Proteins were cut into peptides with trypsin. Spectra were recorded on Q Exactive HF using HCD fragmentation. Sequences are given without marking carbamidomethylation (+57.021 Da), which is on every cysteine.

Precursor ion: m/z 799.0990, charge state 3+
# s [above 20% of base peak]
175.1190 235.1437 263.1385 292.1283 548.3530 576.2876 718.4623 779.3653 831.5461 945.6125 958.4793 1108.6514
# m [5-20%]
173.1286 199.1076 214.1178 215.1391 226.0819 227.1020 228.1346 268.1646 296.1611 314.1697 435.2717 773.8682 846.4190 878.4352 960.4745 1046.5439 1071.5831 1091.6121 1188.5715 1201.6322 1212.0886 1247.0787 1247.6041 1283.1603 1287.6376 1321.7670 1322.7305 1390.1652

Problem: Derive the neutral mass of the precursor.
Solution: That works out to 2394.275 Da: (m/z − 1.00728) × 3.

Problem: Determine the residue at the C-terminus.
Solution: Arginine (R)

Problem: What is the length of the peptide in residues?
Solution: 20 residues.

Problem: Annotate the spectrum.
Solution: y1 (175.1190) | int NV (214.1178) | int VQ (228.1346) | a2 (235.1437) | b2 (263.1385) | y3 (435.2717) | y4 (548.3530) | y6 (718.4623) | y7 (831.5461) | b7 (846.4190) | y9-NH3 (1091.6121) | y9 (1108.6514) | b10 (1188.5715) | b11 (1287.6376) | y11 (1321.7670)

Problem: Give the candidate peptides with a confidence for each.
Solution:
- VYVQQNNVENVYNLGLIIFR (near certain)

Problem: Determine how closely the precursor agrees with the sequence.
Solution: The deviation from the calculated m/z of 799.0971 is +2.3 ppm.

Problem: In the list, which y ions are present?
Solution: y1, y3, y4, y6, y7, y9 and y11.

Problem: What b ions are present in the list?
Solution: b2, b7, b10 and b11.